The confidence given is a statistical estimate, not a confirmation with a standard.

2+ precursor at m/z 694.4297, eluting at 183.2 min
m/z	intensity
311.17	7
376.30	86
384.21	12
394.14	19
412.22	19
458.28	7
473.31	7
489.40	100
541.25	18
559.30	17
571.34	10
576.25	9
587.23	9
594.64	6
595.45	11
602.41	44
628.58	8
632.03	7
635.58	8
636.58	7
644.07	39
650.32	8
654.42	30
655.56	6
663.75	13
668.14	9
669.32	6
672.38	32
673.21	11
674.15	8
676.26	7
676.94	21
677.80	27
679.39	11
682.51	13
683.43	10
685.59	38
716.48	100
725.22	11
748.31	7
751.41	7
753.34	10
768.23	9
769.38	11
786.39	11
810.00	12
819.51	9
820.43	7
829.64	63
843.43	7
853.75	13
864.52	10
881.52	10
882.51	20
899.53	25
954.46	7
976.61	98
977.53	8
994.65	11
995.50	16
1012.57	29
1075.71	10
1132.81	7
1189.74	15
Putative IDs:
  TPGGVFLNLLK[TMT6plex]: almost certain, 99%
Molecular formula: C63[13C]4H111N14[15N]O16 | Calculated monoisotopic mass: 1386.8438 Da | Precursor mass error: +0.8 ppm | Matched intensity: 74% | Bonds covered: 10 of 10 | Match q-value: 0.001 | Species: Homo sapiens
What each peak is:
376.30 → y1
384.21 → a5
394.14 → b5-H2O
412.22 → b5
489.40 → y2
541.25 → b6-H2O
559.30 → b6
595.45 → y9++
602.41 → y3
644.07 → y10++
654.42 → b7-H2O
655.56 → b7-H2O M+1
672.38 → b7
673.21 → b7 M+1
685.59 → precursor-H2O++
716.48 → y4
769.38 → b8-NH3
786.39 → b8
829.64 → y5
881.52 → b9-H2O
882.51 → b9-NH3
899.53 → b9
976.61 → y6
977.53 → y6 M+1
994.65 → b10-H2O
995.50 → b10-NH3
1012.57 → b10
1075.71 → y7
1132.81 → y8
1189.74 → y9

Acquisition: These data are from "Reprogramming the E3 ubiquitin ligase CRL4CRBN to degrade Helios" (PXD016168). This sample is of Homo sapiens origin. Sample conditions: run type: fraction series; strain: Jurkat; material: cells; health: T-cell acute lymphoblastic leukemia cell line; time: 4 hours; tmt channels: vehicle (DMSO) x3, ALV1 1 µM, ALV2 1 µM; fraction: 5. The protease here was trypsin. Instrument: Orbitrap Fusion Lumos, CID. Fragment m/z values are accurate only to about 0.5.